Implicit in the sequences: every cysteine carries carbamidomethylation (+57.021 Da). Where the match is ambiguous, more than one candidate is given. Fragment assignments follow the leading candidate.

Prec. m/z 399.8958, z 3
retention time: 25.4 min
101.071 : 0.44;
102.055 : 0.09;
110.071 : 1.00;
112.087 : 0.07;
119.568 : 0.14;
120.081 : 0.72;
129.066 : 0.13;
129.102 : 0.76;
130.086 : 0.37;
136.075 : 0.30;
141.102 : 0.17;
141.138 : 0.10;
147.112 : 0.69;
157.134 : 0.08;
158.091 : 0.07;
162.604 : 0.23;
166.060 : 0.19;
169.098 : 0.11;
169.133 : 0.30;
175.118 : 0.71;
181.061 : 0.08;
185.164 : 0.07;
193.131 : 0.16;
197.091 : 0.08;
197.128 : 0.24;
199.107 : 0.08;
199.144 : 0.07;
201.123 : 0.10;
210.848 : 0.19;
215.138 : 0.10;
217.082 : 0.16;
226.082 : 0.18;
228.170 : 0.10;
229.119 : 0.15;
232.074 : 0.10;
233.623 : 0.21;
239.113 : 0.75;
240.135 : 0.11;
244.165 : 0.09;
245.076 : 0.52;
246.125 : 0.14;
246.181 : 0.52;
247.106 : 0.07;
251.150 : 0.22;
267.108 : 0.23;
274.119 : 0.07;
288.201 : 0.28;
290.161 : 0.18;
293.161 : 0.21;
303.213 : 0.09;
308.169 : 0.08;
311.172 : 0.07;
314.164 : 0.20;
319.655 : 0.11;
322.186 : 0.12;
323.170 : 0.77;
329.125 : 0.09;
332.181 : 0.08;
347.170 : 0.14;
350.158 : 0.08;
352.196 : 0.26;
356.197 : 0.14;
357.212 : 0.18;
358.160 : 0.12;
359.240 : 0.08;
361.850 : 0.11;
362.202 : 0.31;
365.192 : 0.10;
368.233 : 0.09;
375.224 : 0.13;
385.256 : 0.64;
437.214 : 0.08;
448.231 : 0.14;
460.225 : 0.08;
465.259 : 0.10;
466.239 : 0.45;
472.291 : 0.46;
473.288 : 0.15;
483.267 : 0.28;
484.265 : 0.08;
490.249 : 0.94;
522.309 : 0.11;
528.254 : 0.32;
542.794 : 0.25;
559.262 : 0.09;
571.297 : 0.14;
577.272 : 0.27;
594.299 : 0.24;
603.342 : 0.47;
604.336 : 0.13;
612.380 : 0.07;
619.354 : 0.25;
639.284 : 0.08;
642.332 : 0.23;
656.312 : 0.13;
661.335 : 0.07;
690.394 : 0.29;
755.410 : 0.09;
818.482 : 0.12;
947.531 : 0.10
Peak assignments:
175.118: y_1
288.201: y_2
385.256: y_3
193.131: y_3++
472.291: y_4
619.354: y_5
690.394: y_6
818.482: y_7
947.531: y_8
542.794: y_9++
362.202: y_9+++
251.150: b_2
290.161: b_5++
158.091: y_1-NH3
368.233: y_3-NH3
465.259: y_8-H2O++
352.196: a_3
466.239: internal-HEKA
102.055: imm. E
110.071: imm. H
112.087: imm. R-NH3
120.081: imm. F
Likeliest peptide: IHEKAFSPLR
Estimated probability: 99%
Molecular formula: C55H88N16O14
Monoisotopic mass: 1196.6666 Da
Error: -0.9 ppm
Intensity explained: 31%
Backbone bonds with an ion: 9 of 9
Observed mass: 1196.666 Da

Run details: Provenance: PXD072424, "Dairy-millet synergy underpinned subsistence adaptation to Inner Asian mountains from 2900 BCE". Material from Homo sapiens was analysed. Conditions of this sample: material: dental calculus; extract: EDTA demineralization, FASP tryptic digest. The peptides result from digestion with trypsin. The instrument was Q Exactive HF.